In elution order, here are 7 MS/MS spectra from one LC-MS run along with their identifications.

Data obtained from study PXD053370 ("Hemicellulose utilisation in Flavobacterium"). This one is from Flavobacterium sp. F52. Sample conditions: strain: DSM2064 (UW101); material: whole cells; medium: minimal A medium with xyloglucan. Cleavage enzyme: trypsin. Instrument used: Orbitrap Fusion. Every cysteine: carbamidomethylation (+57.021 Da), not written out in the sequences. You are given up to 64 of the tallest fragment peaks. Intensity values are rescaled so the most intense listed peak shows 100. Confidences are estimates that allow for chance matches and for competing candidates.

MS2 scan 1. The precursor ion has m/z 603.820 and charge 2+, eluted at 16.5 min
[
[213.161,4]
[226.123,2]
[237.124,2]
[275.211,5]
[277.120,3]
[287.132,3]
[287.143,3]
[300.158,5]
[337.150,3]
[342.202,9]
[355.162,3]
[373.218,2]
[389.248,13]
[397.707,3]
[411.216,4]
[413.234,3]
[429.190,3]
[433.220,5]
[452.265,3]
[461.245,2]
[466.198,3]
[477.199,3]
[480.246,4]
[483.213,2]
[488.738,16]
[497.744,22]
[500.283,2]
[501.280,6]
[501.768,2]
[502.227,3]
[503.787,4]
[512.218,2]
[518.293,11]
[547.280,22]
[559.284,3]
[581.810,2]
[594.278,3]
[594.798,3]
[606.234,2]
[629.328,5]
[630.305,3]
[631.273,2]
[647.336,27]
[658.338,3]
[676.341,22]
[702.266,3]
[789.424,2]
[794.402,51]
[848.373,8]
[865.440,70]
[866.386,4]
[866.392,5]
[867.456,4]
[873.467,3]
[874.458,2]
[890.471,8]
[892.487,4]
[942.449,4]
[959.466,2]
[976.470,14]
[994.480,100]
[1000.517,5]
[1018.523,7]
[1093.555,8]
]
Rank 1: LVEAFEENKK (99%)
Explained intensity: 71%
Precursor neutral mass: 1205.625 Da
Peaks accounted for: {"y2": 275.21, "y3": 389.25, "y4": 518.29, "y5": 647.34, "y6": 794.40, "y6²⁺": 397.71, "y7": 865.44, "y7²⁺": 433.22, "y8": 994.48, "y8²⁺": 497.74, "y9": 1093.56, "y9²⁺": 547.28, "b2": 213.16, "b3": 342.20, "b4": 413.23, "y4-H2O": 500.28, "y5-H2O": 629.33, "y5-NH3": 630.31, "y8-H2O": 976.47, "y8-H2O²⁺": 488.74, "int. FE": 277.12, "int. EAFE": 477.20}

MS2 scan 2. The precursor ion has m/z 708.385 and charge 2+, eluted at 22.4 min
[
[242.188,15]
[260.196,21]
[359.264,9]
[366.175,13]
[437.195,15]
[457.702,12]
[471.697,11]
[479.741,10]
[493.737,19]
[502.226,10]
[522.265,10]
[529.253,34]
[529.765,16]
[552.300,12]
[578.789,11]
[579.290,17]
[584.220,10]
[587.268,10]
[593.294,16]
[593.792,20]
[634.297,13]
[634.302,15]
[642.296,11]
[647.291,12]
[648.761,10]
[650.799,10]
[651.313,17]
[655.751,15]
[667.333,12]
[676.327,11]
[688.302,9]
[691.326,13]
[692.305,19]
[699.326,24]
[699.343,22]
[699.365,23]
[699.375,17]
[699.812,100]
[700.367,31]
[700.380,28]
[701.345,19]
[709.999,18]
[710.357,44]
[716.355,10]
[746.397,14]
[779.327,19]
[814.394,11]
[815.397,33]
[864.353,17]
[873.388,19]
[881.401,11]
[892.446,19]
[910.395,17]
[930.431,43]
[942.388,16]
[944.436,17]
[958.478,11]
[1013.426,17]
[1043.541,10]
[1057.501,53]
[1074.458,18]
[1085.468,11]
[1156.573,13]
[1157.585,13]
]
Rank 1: RIECEQGLAVIK (90%)
Explained intensity: 20%
Precursor neutral mass: 1414.755 Da
Peaks accounted for: {"y2": 260.20, "y3": 359.26, "b5": 688.30, "b7": 873.39, "b7²⁺": 437.20, "b8²⁺": 493.74, "b9": 1057.50, "b9²⁺": 529.25, "b10": 1156.57, "b10²⁺": 578.79, "parent-H2O²⁺": 699.38, "b10 M+1": 1157.59}

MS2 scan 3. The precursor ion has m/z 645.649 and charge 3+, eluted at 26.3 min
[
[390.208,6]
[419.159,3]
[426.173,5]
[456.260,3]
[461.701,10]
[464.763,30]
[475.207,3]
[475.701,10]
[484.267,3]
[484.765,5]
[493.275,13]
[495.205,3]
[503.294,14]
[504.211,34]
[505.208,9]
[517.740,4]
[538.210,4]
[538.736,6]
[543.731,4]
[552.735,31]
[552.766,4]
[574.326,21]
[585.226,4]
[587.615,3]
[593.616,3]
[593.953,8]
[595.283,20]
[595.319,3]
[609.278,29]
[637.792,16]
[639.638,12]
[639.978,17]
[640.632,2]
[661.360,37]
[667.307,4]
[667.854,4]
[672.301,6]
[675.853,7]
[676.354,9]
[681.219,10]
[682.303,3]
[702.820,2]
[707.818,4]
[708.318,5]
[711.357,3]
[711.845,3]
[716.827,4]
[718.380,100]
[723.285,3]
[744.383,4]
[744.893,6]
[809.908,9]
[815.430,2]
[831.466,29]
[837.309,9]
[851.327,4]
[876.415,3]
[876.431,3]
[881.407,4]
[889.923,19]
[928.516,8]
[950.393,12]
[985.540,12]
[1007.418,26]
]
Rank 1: GVCMHHDLGPLGSAINTR (99%)
Explained intensity: 81%
Precursor neutral mass: 1933.925 Da
Peaks accounted for: {"y3": 390.21, "y4": 503.29, "y5": 574.33, "y6": 661.36, "y7": 718.38, "y8": 831.47, "y9": 928.52, "y9²⁺": 464.76, "y10": 985.54, "y10²⁺": 493.28, "y13²⁺": 675.85, "y14²⁺": 744.38, "y15²⁺": 809.91, "y16²⁺": 889.92, "y16³⁺": 593.62, "b5": 585.23, "b7": 837.31, "b7²⁺": 419.16, "b8": 950.39, "b8²⁺": 475.70, "b9": 1007.42, "b9²⁺": 504.21, "b10²⁺": 552.74, "b11²⁺": 609.28, "b12²⁺": 637.79, "b14²⁺": 716.83, "y10-H2O²⁺": 484.27, "y10-NH3²⁺": 484.77, "y16-NH3²⁺": 881.41, "b9-H2O²⁺": 495.21, "b10-H2O²⁺": 543.73, "b13-H2O²⁺": 672.30, "b14-H2O²⁺": 707.82, "parent-H2O³⁺": 639.64, "parent-NH3³⁺": 639.98, "y13²⁺ M+1": 676.35, "b14-H2O²⁺ M+1": 708.32}

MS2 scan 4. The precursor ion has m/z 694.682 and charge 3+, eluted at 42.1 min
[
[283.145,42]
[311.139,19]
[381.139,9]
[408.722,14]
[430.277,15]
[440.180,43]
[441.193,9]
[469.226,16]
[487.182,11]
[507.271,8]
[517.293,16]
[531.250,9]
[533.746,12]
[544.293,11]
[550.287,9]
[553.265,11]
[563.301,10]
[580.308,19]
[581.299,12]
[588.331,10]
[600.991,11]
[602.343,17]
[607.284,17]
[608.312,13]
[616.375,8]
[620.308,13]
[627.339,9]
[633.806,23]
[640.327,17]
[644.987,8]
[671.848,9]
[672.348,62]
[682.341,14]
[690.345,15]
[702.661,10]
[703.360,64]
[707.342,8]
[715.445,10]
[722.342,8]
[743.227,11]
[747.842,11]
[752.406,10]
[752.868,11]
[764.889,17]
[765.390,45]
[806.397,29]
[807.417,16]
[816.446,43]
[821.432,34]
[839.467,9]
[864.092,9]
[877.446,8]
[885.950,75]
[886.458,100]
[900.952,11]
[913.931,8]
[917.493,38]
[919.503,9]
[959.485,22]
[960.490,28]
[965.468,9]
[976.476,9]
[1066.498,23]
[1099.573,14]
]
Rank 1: YFEIWKDPWIDAEIQK as its M+1 isotope (90%)
Explained intensity: 54%
Precursor neutral mass: 2081.024 Da (M+1 peak)
Peaks accounted for: {"y4": 517.29, "y5": 588.33, "y6": 703.36, "y7": 816.45, "y7²⁺": 408.72, "y9": 1099.57, "y9²⁺": 550.29, "y11²⁺": 671.85, "y12²⁺": 764.89, "y13²⁺": 821.43, "y14²⁺": 885.95, "y15²⁺": 959.49, "b2": 311.14, "b3": 440.18, "b4": 553.27, "y14-NH3²⁺": 877.45, "b8-H2O²⁺": 531.25, "a2": 283.15, "y11²⁺ M+1": 672.35, "y12²⁺ M+1": 765.39, "y14²⁺ M+1": 886.46}

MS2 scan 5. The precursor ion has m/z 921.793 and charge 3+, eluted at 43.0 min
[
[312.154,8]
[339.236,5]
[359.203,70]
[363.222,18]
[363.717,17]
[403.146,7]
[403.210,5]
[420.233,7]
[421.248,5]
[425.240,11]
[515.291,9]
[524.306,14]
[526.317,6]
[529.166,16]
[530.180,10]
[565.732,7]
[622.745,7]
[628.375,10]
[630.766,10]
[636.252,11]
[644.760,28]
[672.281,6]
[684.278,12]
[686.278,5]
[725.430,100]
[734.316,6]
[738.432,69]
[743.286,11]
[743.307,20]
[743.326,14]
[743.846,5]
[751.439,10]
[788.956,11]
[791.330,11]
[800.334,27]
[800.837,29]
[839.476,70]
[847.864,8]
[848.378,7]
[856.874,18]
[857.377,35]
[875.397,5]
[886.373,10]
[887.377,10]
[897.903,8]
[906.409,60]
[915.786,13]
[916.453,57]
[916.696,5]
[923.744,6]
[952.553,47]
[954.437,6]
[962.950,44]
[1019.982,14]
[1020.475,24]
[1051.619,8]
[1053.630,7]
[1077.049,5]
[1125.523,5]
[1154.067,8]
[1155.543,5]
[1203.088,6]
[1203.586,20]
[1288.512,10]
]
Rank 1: HEDM[+15.9949]PFLEDGTPVDIVLNPLGVPSR (99%)
Explained intensity: 74%
Protein: DNA-directed RNA polymerase subunit beta (rpoB, A0A444W1D3)
Position in protein: 1065-1089
Precursor neutral mass: 2762.357 Da
Peaks accounted for: {"y3": 359.20, "y5": 515.29, "y6": 628.38, "y7": 725.43, "y7²⁺": 363.22, "y8": 839.48, "y8²⁺": 420.23, "y9": 952.55, "y10": 1051.62, "y10²⁺": 526.32, "y14²⁺": 738.43, "y15²⁺": 788.96, "b4": 529.17, "b7": 886.37, "b9²⁺": 565.73, "b11": 1288.51, "b11²⁺": 644.76, "b14²⁺": 800.33, "b15²⁺": 856.87, "b16²⁺": 906.41, "b17²⁺": 962.95, "b18²⁺": 1019.98, "b22²⁺": 1203.09, "b12-H2O²⁺": 684.28, "b14-H2O²⁺": 791.33, "b15-H2O²⁺": 847.86, "parent-H2O³⁺": 915.79, "int. PVD": 312.15, "int. EDGT": 403.15, "int. PVDI": 425.24, "int. PVDIV": 524.31, "b14²⁺ M+1": 800.84, "b15²⁺ M+1": 857.38, "b7 M+1": 887.38, "b18²⁺ M+1": 1020.48}

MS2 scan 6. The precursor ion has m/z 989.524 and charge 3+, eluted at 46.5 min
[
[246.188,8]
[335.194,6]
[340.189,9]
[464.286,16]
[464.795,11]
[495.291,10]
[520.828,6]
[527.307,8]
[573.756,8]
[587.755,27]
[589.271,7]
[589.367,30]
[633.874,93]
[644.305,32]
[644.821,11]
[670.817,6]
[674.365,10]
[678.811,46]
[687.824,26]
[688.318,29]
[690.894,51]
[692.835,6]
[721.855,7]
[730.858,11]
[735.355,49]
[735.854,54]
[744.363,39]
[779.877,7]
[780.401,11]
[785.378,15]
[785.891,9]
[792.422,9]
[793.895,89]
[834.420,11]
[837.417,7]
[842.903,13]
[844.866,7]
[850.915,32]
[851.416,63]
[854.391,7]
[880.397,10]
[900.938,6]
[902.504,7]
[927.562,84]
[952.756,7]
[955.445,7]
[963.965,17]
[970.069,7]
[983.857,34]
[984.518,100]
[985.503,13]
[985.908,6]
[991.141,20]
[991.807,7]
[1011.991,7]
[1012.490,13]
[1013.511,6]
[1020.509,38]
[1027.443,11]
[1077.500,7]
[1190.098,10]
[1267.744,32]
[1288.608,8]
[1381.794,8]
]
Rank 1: FDGHEVVDQFISLVNPEIPIQPFVVK (90%)
Explained intensity: 65%
Precursor neutral mass: 2965.550 Da
Peaks accounted for: {"y5": 589.37, "y8": 927.56, "y8²⁺": 464.29, "y9²⁺": 520.83, "y11²⁺": 633.87, "y12²⁺": 690.89, "b9": 1027.44, "b10²⁺": 587.76, "b11²⁺": 644.31, "b12²⁺": 687.82, "b13²⁺": 744.36, "b14²⁺": 793.90, "b15²⁺": 850.92, "b17²⁺": 963.97, "b18²⁺": 1020.51, "b12-H2O²⁺": 678.81, "b13-H2O²⁺": 735.36, "b13-NH3²⁺": 735.85, "b14-NH3²⁺": 785.38, "b17-NH3²⁺": 955.45, "b18-NH3²⁺": 1011.99, "parent-NH3³⁺": 983.86, "b15²⁺ M+1": 851.42, "b18-NH3²⁺ M+1": 1012.49}

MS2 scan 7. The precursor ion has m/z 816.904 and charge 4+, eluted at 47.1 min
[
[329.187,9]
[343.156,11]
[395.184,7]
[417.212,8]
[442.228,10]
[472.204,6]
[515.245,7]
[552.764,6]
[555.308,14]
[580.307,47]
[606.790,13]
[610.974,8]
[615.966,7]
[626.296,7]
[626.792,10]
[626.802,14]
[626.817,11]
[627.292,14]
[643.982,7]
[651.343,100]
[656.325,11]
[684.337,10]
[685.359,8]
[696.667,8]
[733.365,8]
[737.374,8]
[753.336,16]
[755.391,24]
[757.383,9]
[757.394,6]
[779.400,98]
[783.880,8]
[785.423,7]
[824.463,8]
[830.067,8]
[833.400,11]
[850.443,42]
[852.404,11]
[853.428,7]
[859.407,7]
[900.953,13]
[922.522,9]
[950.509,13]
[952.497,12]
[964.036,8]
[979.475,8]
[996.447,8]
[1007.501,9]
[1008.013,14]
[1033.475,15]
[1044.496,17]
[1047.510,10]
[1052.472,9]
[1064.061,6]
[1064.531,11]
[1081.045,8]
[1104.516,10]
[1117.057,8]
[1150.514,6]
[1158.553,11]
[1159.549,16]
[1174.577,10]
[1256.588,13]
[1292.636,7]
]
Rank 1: LVDGGLEAYDAFNVVQHQMIDVAQAYLER (99%)
Explained intensity: 51%
Precursor neutral mass: 3263.587 Da
Peaks accounted for: {"y4": 580.31, "y5": 651.34, "y6": 779.40, "y7": 850.44, "y9": 1064.53, "y15²⁺": 900.95, "y17²⁺": 1007.50, "y18²⁺": 1081.05, "b5": 442.23, "b6": 555.31, "b8": 755.39, "b10": 1033.48, "b11": 1104.52, "b19²⁺": 1044.50, "b21²⁺": 1158.55, "y7-NH3²⁺": 417.21, "y9-NH3": 1047.51, "b8-H2O": 737.37}